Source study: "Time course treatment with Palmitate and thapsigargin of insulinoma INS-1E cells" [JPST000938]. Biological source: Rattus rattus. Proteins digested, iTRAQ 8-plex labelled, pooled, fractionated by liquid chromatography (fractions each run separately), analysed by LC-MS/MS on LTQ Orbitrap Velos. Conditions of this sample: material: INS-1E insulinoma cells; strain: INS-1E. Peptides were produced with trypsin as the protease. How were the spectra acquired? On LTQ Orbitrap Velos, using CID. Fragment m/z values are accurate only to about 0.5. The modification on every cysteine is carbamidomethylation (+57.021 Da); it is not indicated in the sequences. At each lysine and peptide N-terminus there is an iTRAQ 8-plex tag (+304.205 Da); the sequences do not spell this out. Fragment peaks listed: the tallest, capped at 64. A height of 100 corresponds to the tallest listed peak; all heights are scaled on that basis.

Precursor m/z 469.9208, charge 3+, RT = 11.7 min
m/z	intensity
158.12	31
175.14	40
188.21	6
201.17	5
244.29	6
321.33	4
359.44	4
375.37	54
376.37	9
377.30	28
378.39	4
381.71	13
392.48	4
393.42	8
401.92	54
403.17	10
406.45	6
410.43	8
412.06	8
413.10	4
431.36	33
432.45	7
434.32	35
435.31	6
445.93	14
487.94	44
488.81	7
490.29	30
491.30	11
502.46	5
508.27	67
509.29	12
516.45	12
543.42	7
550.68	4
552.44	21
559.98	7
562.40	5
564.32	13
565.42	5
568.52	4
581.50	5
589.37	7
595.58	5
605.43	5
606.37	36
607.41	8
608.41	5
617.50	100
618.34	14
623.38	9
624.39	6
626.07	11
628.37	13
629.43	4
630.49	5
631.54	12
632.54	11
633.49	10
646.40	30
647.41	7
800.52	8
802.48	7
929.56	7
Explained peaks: 175.14 (y1), 377.30 (y3), 490.29 (y4), 589.37 (y5), 646.40 (y6), 802.48 (y7), 401.92 (y7 2+), 487.94 (y9 2+), 434.32 (b1), 606.37 (b3), 381.71 (b4 2+), 410.43 (b5 2+), 516.45 (b7 2+), 559.98 (b8 2+), 617.50 (b9 2+), 158.12 (y1-NH3), 628.37 (y6-H2O), 378.39 (y3 M+1), 435.31 (b1 M+1), 607.41 (b3 M+1), 629.43 (y6-H2O M+1), 647.41 (y6 M+1)
Best match: EGDRGVISDR (99%)
PTMs: only the fixed ones; Calculated mass: 1406.7421 Da; Precursor mass error: -1.1 ppm; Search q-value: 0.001; Neutral mass: 1406.741 Da